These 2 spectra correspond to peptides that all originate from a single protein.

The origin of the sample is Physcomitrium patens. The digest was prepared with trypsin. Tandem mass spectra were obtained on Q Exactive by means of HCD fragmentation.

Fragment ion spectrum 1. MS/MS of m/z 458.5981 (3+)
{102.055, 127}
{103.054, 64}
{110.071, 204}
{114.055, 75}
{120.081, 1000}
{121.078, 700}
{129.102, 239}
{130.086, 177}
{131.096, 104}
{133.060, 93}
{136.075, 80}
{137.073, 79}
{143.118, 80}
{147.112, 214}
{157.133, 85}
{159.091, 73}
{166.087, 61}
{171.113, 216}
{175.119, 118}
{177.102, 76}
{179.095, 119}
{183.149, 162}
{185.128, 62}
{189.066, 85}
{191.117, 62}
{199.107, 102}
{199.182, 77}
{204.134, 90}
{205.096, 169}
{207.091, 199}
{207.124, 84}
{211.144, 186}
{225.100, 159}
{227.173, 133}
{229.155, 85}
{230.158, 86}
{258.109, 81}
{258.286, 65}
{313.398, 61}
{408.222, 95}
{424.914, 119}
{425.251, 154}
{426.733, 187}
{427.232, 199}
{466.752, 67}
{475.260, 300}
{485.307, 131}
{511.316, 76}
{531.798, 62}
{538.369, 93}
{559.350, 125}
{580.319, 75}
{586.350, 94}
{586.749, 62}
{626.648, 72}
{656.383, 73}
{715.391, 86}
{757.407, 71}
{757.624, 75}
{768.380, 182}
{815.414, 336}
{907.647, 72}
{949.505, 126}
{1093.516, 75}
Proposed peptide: TPLLPHETPAGLK
Confidence: 0.99
Peak annotations: {"E immonium": 102.055, "H immonium": 110.071, "y1-H2O": 129.102, "y1-NH3": 130.086, "y1": 147.112, "a2": 171.113, "b2": 199.107, "y12³⁺": 424.914, "y12³⁺ 13C": 425.251, "y8²⁺": 426.733, "y8²⁺ 13C": 427.232, "y9²⁺": 475.260, "y5": 485.307, "y10²⁺": 531.798, "y6": 586.350, "y7": 715.391, "y9": 949.505}

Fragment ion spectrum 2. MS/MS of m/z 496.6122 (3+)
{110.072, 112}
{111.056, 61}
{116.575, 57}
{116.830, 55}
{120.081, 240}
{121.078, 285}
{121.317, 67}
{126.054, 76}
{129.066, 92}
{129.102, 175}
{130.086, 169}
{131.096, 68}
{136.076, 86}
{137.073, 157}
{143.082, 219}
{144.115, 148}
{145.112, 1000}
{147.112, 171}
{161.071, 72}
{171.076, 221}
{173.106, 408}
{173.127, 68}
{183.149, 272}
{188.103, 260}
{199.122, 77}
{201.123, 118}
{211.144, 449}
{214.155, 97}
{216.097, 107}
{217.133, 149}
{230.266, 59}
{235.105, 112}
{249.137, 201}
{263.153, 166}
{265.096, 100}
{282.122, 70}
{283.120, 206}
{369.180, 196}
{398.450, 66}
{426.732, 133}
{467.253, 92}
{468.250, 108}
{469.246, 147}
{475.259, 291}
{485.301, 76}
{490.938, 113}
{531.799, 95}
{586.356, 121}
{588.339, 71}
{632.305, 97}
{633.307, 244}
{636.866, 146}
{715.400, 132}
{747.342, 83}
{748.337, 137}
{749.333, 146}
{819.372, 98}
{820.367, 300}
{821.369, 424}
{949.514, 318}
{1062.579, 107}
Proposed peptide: NTPLLPHETPAGLK
Confidence: 0.99
Peak annotations: {"H immonium": 110.072, "y1-H2O": 129.102, "y1-NH3": 130.086, "y1": 147.112, "a2": 188.103, "b2": 216.097, "y8²⁺": 426.732, "y9²⁺": 475.259, "y5": 485.301, "p-NH3³⁺": 490.938, "y10²⁺": 531.799, "y6": 586.356, "y11²⁺": 588.339, "y12²⁺": 636.866, "y7": 715.400, "y9": 949.514, "y10": 1062.579}

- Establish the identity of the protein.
  Lipoxygenase (LOC112292633, A9U1H4).

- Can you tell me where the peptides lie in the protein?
  NTPLLPHETPAGLK (216-229), TPLLPHETPAGLK (217-229).

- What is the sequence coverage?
  14 of 922 residues (2%).